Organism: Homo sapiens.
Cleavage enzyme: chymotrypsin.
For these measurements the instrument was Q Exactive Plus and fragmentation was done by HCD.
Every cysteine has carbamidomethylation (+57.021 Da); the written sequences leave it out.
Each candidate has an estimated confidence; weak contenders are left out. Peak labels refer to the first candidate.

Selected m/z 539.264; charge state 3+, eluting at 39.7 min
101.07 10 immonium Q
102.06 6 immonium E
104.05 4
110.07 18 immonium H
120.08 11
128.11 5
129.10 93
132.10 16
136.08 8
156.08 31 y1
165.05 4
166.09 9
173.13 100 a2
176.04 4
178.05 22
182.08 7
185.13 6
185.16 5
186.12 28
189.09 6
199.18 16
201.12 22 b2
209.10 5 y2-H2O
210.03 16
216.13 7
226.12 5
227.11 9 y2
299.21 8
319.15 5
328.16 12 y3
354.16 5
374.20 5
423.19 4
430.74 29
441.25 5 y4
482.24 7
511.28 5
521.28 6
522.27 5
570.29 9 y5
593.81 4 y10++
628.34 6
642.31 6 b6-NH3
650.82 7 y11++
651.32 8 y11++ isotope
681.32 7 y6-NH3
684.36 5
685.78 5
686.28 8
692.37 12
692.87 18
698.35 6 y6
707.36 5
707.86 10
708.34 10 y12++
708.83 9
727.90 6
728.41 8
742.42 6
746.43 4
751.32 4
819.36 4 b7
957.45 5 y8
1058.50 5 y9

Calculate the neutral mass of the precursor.
With 1.00728 as the proton mass, (m/z − 1.00728) × 3 = 1614.770 Da.

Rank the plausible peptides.
SLDNKTCVQEITAH (90%)

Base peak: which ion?
That peak, m/z 173.13, is a2: the first 2 residues (SL), charge 1+, minus CO.

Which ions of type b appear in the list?
b2 and b7.

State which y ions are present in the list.
y1, y2, y3, y4, y5, y6, y8, y9, y10, y11 and y12.